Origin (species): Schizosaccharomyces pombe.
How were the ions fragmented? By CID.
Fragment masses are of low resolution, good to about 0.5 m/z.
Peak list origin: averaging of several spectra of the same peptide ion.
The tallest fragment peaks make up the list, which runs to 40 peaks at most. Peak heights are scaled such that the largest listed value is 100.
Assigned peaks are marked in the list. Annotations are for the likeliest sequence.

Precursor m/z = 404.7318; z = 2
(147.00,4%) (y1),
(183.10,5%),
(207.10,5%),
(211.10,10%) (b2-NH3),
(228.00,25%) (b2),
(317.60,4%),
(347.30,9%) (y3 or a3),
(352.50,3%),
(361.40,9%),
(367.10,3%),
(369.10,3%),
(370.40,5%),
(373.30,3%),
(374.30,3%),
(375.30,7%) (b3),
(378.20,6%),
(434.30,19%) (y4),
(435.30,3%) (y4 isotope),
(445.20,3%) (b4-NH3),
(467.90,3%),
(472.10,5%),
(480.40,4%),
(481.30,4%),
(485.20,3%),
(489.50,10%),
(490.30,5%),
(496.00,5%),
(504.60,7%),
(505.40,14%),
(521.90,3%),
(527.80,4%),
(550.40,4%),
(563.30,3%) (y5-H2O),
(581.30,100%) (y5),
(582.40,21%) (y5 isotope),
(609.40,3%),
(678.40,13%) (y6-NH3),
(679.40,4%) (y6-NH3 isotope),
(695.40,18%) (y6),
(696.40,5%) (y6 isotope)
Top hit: LNFSSLK (0.99)
Molecular formula: C37H61N9O11 | Calculated mass: 807.4491 Da | Explained intensity: 67% | Bond coverage: 4 of 6 | From protein: Probable proteasome subunit alpha type-7 (pre10, O59770) | Residues: 178-184 | Organism: Schizosaccharomyces pombe